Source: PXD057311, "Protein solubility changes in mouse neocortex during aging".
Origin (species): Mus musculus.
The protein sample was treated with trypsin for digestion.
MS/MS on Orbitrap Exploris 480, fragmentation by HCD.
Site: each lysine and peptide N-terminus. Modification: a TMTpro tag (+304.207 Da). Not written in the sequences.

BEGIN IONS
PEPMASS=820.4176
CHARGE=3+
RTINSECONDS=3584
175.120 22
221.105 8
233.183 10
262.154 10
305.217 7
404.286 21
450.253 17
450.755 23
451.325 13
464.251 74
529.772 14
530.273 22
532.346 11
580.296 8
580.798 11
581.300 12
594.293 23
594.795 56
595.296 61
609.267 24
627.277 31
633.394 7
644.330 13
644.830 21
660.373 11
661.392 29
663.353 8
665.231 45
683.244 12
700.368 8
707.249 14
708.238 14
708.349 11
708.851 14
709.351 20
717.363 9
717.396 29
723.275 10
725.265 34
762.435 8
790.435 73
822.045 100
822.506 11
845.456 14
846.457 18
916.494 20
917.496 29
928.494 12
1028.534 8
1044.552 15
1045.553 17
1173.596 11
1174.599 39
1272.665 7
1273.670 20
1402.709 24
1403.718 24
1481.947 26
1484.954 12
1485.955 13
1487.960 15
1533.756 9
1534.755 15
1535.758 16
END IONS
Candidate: VQEEHMEVEQAQGPSLTSR
Est. probability: 0.99
Could also be: none
Calculated mass: 2458.2083 Da; Precursor mass error: +9.2 ppm; Backbone bonds with an ion: 15 of 18; Protein match: HSPB1-associated protein 1 (Hspbap1, Q8BK58); Residues: 356-374; Protein's organism: Mus musculus; Order taken from the database: P14-T17
Assignments:
  464.251 b5++
  790.435 b4
  661.392 b3
  717.396 y7
  594.293 b7++
  175.120 y1
  404.286 b1
  916.494 y9
  709.351 b9++ M+2
  1045.553 y10 M+1
  1044.552 y10
  708.851 b9++ M+1
  845.456 y8
  529.772 b6++
  1173.596 y11
  532.346 b2
  660.373 y6
  708.349 b9++
  262.154 y2
  762.435 a4
  700.368 y7-NH3
  305.217 tag ion
  1272.665 y12
  633.394 a3